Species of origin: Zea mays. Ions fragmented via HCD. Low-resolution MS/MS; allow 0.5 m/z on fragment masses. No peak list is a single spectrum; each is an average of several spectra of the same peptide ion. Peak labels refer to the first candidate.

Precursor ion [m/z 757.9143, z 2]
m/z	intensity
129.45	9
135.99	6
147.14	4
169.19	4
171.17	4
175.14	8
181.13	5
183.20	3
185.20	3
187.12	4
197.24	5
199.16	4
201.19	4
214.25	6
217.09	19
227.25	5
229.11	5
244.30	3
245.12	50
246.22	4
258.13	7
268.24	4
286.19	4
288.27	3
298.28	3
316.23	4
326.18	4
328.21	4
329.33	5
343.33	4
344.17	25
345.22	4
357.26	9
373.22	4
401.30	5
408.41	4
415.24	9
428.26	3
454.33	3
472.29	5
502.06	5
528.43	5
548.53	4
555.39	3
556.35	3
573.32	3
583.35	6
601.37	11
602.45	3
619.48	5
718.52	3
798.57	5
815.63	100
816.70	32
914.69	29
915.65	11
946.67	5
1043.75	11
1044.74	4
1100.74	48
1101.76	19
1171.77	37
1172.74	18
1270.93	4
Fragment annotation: y1 +R at 175.14, y2 +I at 288.27, y3 +I at 401.30, y4 +F at 548.53, y5 +A at 619.48, y6 +V at 718.52, y7 +P at 815.63, y7++ at 408.41, y8 +V at 914.69, y9 +E at 1043.75, y10 +G at 1100.74, y11 +A at 1171.77, y12 +V at 1270.93, b2 +DE at 245.12, b3 +V at 344.17, b4 +A at 415.24, b5 +G at 472.29, b6 +E at 601.37, y7-NH3 at 798.57, b2-H2O at 227.25, b3-H2O at 326.18, b5-H2O at 454.33, b6-H2O at 583.35, a2 at 217.09, a3 at 316.23, a6 at 573.32, y7 M+1 at 816.70, y8 M+1 at 915.65, y9 M+1 at 1044.74, y10 M+1 at 1101.76, y11 M+1 at 1172.74
Candidate: DEVAGEVPVAFIIR
Reliability: very strong
Modifications: none
Elemental formula: C69H111N17O21
Calculated mass: 1513.8140 Da
Share of listed intensity explained: 77%
Cleavages seen: 12 of 13
Stretches of unproven order: D1-E2